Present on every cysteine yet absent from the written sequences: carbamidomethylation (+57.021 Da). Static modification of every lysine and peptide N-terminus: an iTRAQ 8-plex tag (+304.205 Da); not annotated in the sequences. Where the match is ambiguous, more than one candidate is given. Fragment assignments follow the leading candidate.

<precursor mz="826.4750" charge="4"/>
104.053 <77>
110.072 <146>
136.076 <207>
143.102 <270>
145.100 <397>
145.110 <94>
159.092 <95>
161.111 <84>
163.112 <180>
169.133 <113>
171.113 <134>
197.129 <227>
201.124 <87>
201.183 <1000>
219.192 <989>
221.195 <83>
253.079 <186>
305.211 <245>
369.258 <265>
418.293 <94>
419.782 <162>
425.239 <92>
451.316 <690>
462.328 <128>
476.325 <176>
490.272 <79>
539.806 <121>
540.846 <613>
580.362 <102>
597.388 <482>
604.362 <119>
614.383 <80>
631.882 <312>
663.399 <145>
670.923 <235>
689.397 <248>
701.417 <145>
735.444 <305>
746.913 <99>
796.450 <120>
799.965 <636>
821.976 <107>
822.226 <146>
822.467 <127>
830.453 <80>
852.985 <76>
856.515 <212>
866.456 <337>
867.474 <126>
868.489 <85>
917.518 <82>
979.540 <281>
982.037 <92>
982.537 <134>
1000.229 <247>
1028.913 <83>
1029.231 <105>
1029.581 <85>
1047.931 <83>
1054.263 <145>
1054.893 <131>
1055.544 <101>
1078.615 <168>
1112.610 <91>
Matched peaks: 451.316 -> y1, 614.383 -> y2, 701.417 -> y3, 830.453 -> y4, 631.882 -> y5 2+, 689.397 -> y6 2+, 746.913 -> y7 2+, 796.450 -> y8 2+, 852.985 -> y9 2+, 917.518 -> y10 2+, 982.037 -> y11 2+, 1055.544 -> y12 2+, 369.258 -> b1 2+, 419.782 -> b2 2+, 476.325 -> b3 2+, 540.846 -> b4 2+, 597.388 -> b5 2+, 670.923 -> b6 2+, 735.444 -> b7 2+, 799.965 -> b8 2+, 856.515 -> b9 2+, 821.976 -> p-H2O 4+, 822.226 -> p-NH3 4+, 136.076 -> imm(Y), 305.211 -> cleaved tag, 982.537 -> y11 2+ isotope
Ranked matches:
1. KTLELFEEIVDDKESYK, probability 0.99
Modifications: only the fixed ones
Formula: C122[13C]28H244N32[15N]4O45
Stretches of unproven order: none
Likely co-fragmented peptide: GLEFDLVVAVTDGDADSAVPNLHENTEYNHYGSHGVYPDK/6 at m/z 826.41, with 604.362 -> b3, 663.399 -> y3, 866.456 -> b5, 979.540 -> b6, 1078.615 -> b7

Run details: Derived from Penaeus vannamei. Conditions of this sample: material: hepatopancreas; treatment: white spot syndrome virus infection; time: 12 h post infection. Digestion protease: trypsin. The spectra were recorded on Q Exactive HF.